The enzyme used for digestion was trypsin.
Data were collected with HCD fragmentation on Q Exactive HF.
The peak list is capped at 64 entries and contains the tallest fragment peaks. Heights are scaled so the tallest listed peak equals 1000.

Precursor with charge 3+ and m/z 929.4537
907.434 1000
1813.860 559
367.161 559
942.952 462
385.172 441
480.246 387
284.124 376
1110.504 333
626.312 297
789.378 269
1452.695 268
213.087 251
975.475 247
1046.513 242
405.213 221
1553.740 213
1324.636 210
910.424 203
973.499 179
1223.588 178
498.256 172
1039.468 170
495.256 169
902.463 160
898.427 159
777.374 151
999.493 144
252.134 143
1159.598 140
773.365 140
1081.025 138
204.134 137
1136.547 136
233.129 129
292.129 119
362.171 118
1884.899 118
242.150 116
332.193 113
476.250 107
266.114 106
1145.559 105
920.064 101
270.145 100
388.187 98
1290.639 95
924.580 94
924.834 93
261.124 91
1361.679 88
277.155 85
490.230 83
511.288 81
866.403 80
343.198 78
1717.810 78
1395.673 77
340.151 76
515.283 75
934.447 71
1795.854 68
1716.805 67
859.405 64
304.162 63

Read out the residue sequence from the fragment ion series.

Precursor record: m/z 929.4537 | charge 3+ | neutral mass 2785.339 Da.

Starting from water plus a proton (19.018), the y series reads from the C-terminus:
y2 204.134: +185.116 = tentatively G + K, order unknown
y3 332.193: +128.059 = Q
y4 495.256: +163.063 = Y
y6 773.365: +278.109 = tentatively D + Y, or F + M, order unknown
y7 910.424: +137.059 = H
y8 1039.468: +129.044 = E
y9 1110.504: +71.036 = A
y10 1223.588: +113.084 = L/I
y11 1324.636: +101.048 = T
y12 1395.673: +71.037 = A
y13 1452.695: +57.022 = G
y14 1553.740: +101.045 = T
y15 1716.805: +163.065 = Y
y16 1813.860: +97.055 = P
y17 1884.899: +71.039 = A
From the last y ion to the whole peptide (MH+): 901.45 = an unresolved gap

b-ion series, N-terminus onward, starting at 1.007 (a proton):
b2 213.087: +212.080 = tentatively D + P, order unknown
b3 284.124: +71.037 = A
b4 385.172: +101.048 = T
b5 498.256: +113.084 = L/I
b6 626.312: +128.056 = Q
b7 789.378: +163.066 = Y
b8 902.463: +113.085 = L/I
b9 973.499: +71.036 = A

Together the steps give [212.080]ATLQYLAPYTGATLAEH[278.109]YQ[185.116], with each open stretch written as its mass. Any L could be I.

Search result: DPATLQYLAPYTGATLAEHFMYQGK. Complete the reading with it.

DP weighs 212.080, for the gap of 212.080.
FM weighs 278.109, for the gap of 278.109.
GK weighs 185.116, for the gap of 185.116.
Its calculated mass is 2785.342 Da, and the precursor gives 2785.339.

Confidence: confident
Fragment annotation:
204.134  y2 +GK
332.193  y3 +Q
495.256  y4 +Y
773.365  y6 +FM
910.424  y7 +H
1039.468  y8 +E
1110.504  y9 +A
1223.588  y10 +L
1324.636  y11 +T
1395.673  y12 +A
1452.695  y13 +G
1553.740  y14 +T
777.374  y14++
1716.805  y15 +Y
1813.860  y16 +P
907.434  y16++
1884.899  y17 +A
942.952  y17++
999.493  y18++ +L
213.087  b2 +DP
284.124  b3 +A
385.172  b4 +T
498.256  b5 +L
626.312  b6 +Q
789.378  b7 +Y
902.463  b8 +L
973.499  b9 +A
1081.025  b20++
1795.854  y16-H2O
898.427  y16-H2O++
934.447  y17-NH3++
1136.547  y20-NH3++
266.114  b3-H2O
367.161  b4-H2O
480.246  b5-H2O
233.129  int(PY-CO)
242.150  int(LQ)
252.134  int(PAT-H2O)
261.124  int(PY)
270.145  int(PAT)
277.155  int(YL)
292.129  int(QY)
343.198  int(TLQ)
362.171  int(PYT)
405.213  int(LQY)
476.250  int(QYLA)
490.230  int(PYTGA)
511.288  int(PATLQ)
1717.810  y15 M+1